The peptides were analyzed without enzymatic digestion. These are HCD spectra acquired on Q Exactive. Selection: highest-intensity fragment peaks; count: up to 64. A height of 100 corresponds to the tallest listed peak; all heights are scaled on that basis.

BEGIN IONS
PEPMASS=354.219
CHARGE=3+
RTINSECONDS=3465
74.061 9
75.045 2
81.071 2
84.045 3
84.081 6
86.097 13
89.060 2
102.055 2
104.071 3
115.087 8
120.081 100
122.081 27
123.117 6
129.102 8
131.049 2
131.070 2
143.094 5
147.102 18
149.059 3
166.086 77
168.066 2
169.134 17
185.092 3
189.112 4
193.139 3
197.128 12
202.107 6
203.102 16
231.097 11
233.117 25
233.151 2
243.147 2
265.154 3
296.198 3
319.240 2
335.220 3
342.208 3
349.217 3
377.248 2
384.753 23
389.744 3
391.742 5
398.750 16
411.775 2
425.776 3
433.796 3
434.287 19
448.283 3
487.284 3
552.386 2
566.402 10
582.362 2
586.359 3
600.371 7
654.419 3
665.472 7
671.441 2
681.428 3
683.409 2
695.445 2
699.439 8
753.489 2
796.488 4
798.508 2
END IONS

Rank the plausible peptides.
TEKKIPVVF
Match probability: 99%

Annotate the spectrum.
{"74.061": "a1", "84.045": "E-H2O immonium", "84.081": "K-NH3 immonium", "86.097": "L/I immonium", "102.055": "E immonium", "120.081": "F immonium", "166.086": "y1", "169.134": "internal-PV-CO", "197.128": "internal-PV", "203.102": "a2", "231.097": "b2", "265.154": "y2", "296.198": "internal-PVV", "349.217": "b6++", "389.744": "b7-H2O++", "398.750": "b7++", "448.283": "b8++", "487.284": "b4", "582.362": "b5-H2O", "600.371": "b5", "796.488": "b7"}

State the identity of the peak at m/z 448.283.
At m/z 448.283 the ion is b8++, which denotes the first 8 residues (TEKKIPVV), charge 2+.